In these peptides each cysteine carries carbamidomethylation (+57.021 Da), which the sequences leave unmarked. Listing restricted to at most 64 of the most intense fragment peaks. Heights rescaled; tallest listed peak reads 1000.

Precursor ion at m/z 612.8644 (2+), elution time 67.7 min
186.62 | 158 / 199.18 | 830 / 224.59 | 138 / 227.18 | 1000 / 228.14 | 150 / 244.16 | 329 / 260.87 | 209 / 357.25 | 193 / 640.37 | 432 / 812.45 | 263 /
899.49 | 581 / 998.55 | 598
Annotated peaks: 227.18 [b2], 199.18 [a2], 998.55 [y10], 899.49 [y9], 640.37 [y6], 244.16 [y2], 812.45 [y8], 357.25 [y3]
Best hit: ILVSATPGELPK
Match confidence: 99%
Not ruled out: nothing close
Chemical formula: C56H97N13O17
Theoretical neutral mass: 1223.7125 Da
Precursor mass error: +1.4 ppm
Matched intensity: 87%
Protein: Calcium-transporting ATPase (BV898_02890, A0A1W0X6H8)
Location: 510-521
Organism: Hypsibius exemplaris
Measured neutral mass: 1223.714 Da
Stretches of unproven order: A5-T6, P7-E9, P11-K12

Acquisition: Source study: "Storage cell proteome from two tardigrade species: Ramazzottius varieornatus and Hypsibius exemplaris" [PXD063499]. Species listed for the study: Ramazzottius varieornatus and Hypsibius exemplaris. The sample: material: storage cells; treatment: starved 48 h. Protease used: trypsin. MS2 spectra: HCD, acquired on Orbitrap Exploris 480.